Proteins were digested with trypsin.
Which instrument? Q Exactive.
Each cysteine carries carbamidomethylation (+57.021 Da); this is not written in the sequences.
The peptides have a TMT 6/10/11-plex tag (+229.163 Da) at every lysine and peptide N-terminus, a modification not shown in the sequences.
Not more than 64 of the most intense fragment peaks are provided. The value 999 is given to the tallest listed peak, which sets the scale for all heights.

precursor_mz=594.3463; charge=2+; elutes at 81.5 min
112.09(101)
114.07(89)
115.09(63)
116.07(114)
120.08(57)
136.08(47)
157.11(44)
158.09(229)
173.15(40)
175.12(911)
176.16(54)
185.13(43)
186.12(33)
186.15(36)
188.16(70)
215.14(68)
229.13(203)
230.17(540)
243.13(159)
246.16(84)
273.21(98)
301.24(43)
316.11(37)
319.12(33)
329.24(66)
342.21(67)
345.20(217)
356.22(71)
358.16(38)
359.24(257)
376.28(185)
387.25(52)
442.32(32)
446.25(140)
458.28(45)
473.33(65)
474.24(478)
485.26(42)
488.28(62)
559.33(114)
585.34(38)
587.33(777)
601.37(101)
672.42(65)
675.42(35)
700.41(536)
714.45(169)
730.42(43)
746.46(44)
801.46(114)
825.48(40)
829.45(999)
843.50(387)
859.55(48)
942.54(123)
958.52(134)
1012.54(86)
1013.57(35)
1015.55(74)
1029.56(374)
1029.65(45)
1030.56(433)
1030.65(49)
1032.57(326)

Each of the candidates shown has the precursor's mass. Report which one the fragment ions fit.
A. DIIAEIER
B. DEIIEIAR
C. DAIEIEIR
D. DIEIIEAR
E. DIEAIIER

B
The counts of b and y ions that match are 6 for A, 14 for B, 4 for C, 12 for D and 8 for E.

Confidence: firm
Assignments:
112.09	immonium R-NH3
157.11	y1-H2O
158.09	y1-NH3
175.12	y1
185.13	internal-IA
215.14	internal-EI-CO
229.13	y2-NH3
230.17	cleaved tag
243.13	internal-EI
246.16	y2
342.21	y3-NH3
345.20	b1
356.22	internal-EII
359.24	y3
446.25	a2
474.24	b2
485.26	internal-EIIE
488.28	y4
559.33	a3
585.34	precursor-H2O²⁺
587.33	b3
601.37	y5
672.42	a4
700.41	b4
714.45	y6
801.46	a5
825.48	y7-H2O
829.45	b5
843.50	y7
942.54	b6
1013.57	b7